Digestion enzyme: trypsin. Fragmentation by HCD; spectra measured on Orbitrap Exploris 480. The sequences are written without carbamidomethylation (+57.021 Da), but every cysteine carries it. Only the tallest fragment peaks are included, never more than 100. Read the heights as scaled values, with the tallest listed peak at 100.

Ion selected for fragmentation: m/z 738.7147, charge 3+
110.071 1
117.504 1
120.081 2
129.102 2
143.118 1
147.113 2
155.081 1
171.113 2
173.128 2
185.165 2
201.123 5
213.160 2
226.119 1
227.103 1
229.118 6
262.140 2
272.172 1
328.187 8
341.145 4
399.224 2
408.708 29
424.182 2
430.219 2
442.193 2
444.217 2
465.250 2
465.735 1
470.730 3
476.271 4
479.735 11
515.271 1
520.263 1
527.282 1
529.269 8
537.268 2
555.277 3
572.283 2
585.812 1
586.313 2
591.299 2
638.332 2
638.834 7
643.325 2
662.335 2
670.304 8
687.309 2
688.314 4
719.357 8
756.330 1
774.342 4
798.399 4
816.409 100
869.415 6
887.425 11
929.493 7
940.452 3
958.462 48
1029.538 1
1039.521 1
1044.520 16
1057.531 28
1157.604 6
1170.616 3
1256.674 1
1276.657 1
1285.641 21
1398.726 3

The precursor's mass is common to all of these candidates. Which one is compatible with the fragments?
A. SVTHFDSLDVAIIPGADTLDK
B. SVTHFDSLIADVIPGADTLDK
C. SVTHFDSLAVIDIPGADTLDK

It's C: SVTHFDSLAVIDIPGADTLDK. Matched b and y fragment ions: 18 for A, 18 for B and 27 for C.

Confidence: 99%
Assignments: {"110.071": "imm. H", "120.081": "imm. F", "129.102": "y1-18", "143.118": "internal AV-28", "147.113": "y1", "155.081": "internal PG", "171.113": "internal AV", "173.128": "internal VT-28", "185.165": "internal VI-28", "201.123": "internal VT", "213.160": "internal VI", "226.119": "internal PGA", "229.118": "internal ID", "262.140": "y2", "328.187": "internal VID", "341.145": "internal PGAD", "399.224": "internal AVID", "408.708": "y8^2", "442.193": "internal PGADT", "444.217": "b8^2", "465.250": "y9^2", "470.730": "b9-18^2", "476.271": "y4", "479.735": "b9^2", "520.263": "b10-18^2", "529.269": "b10^2", "555.277": "internal PGADTL", "572.283": "b5", "585.812": "b11^2", "591.299": "y5", "643.325": "b12^2", "662.335": "y6", "687.309": "b6", "719.357": "y7", "756.330": "b7-18", "774.342": "b7", "798.399": "y8-18", "816.409": "y8", "869.415": "b8-18", "887.425": "b8", "929.493": "y9", "940.452": "b9-18", "958.462": "b9", "1029.538": "a10", "1039.521": "b10-18", "1044.520": "y10", "1057.531": "b10", "1157.604": "y11", "1170.616": "b11", "1256.674": "y12", "1285.641": "b12", "1398.726": "b13"}